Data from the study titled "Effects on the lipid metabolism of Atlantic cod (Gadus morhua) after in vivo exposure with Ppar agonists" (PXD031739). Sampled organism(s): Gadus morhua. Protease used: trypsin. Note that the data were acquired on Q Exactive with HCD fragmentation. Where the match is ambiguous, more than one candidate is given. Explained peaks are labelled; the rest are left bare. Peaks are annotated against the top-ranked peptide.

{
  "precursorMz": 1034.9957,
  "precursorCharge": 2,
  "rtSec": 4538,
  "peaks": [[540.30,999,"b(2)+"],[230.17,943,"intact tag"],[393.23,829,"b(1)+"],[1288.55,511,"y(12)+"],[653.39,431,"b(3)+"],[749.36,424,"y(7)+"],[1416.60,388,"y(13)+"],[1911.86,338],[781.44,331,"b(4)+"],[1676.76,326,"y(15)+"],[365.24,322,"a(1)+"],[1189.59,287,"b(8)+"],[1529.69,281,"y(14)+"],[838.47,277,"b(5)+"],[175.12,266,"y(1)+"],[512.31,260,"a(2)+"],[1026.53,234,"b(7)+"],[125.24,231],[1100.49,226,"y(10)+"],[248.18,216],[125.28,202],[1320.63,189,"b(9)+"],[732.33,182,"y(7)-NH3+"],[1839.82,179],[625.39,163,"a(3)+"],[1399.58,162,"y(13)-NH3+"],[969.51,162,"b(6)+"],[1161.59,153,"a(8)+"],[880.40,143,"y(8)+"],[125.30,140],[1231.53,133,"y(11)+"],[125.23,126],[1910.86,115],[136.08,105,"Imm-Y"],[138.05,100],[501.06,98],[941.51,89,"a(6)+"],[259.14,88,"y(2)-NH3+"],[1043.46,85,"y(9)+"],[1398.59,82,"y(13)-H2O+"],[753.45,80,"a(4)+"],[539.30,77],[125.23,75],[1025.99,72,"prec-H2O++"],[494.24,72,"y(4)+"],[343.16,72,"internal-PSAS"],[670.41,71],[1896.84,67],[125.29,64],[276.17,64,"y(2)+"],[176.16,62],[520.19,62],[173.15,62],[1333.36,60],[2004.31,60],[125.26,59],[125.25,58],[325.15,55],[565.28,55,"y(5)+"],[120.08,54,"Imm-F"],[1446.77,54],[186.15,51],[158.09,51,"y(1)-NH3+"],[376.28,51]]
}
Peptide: [TMT6plex]-YFIQGMGYMPSASMTR (fairly high); alternatively [TMT6plex]-YFLQGMGYMPSASMTR (very low)
Mass alone cannot separate the I and L versions.
PTMs: a TMT 6/10/11-plex tag on the N-terminus
Calculated mass: 2067.9783 Da
Bonds covered: 13 of 15
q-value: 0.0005
Observed mass: 2067.977 Da
Order not fixed by the main ion series: P10-S11, S13-M14